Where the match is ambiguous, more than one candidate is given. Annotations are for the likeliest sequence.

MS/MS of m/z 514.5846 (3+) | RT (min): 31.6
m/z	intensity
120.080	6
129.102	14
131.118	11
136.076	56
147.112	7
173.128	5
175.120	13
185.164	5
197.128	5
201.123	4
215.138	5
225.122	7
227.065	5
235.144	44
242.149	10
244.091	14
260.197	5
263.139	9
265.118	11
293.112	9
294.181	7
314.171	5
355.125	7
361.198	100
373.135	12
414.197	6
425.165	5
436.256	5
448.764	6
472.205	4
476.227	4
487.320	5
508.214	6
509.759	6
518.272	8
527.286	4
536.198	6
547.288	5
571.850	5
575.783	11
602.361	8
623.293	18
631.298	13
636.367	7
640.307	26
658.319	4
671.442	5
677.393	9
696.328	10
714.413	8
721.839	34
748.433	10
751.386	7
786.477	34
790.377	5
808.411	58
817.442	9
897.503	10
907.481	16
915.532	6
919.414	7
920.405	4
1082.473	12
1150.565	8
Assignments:
175.12 y1 +R
361.20 y2 +W
476.23 y3 +D
623.29 y4 +F
751.39 y5 +K
808.41 y6 +G
907.48 y7 +V
518.27 y8++ +Q
1150.57 y9 +D
575.78 y9++
640.31 y10++ +E
721.84 y11++ +Y
263.14 b2 +VY
509.76 y8-NH3++
631.30 y10-H2O++
235.14 a2
244.09 int. DQ
265.12 int. YE-CO
293.11 int. YE
355.13 int. EDQ-H2O
373.14 int. EDQ
472.21 int. EDQV
536.20 int. YEDQ
120.08 Imm-F
136.08 Imm-Y
Top hit: VYEDQVGKFDWR [0.99]
Modifications: none
Molecular formula: C71H100N18O21
Intensity explained: 63%
Cleavages seen: 11 of 11
Organism: Homo sapiens
Termini: one end was not made by the enzyme
Order not shown by the fragments: none

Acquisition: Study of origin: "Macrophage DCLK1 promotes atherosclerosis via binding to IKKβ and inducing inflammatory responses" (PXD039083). Sample organism: Homo sapiens. The study asks how macrophage DCLK1 promotes atherosclerosis. Proteins binding DCLK1 were identified by anti-Flag co-immunoprecipitation from 293T cells transfected with Flag-DCLK1, with IgG as negative control, followed by LC-MS/MS. Sample details: strain: HEK293T; material: cell lysate immunoprecipitate; genotype: Flag-DCLK1 overexpression; extract: co-immunoprecipitation. Enzymatic digestion was performed using trypsin. MS/MS on Q Exactive Plus, fragmentation by HCD.